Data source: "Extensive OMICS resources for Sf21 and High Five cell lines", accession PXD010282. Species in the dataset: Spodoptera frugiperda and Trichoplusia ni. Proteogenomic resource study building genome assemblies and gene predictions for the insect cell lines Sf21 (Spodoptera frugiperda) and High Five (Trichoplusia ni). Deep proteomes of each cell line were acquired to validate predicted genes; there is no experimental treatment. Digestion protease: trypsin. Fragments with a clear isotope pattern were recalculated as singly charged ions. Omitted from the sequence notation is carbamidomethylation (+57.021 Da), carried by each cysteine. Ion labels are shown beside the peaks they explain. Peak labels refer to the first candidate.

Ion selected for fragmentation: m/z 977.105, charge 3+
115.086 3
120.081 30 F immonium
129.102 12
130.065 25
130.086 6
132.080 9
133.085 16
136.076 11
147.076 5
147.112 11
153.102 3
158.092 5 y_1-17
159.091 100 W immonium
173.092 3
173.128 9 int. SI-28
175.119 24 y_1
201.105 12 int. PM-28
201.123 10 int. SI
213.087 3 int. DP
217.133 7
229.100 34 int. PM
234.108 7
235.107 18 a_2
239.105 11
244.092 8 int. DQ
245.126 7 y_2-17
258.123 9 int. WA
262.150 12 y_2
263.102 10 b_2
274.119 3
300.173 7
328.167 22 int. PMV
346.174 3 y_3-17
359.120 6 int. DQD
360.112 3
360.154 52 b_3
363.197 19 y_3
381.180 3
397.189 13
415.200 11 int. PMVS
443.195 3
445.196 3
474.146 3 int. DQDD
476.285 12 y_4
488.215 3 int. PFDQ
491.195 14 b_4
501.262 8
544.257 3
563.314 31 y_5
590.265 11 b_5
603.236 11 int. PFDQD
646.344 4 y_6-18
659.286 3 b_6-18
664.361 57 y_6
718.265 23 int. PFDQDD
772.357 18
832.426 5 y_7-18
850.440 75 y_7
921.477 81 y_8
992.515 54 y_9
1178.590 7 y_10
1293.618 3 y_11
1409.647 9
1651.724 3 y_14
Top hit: DFPMVSIEDPFDQDDWAAWTSLTSR
Confidence: 99%
Modified residues: none
Monoisotopic mass: 2928.2912 Da
Bonds covered: 16 of 24
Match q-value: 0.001
Observed mass: 2928.293 Da
Order taken from the database: D1-F2, S6-F11, D12-D14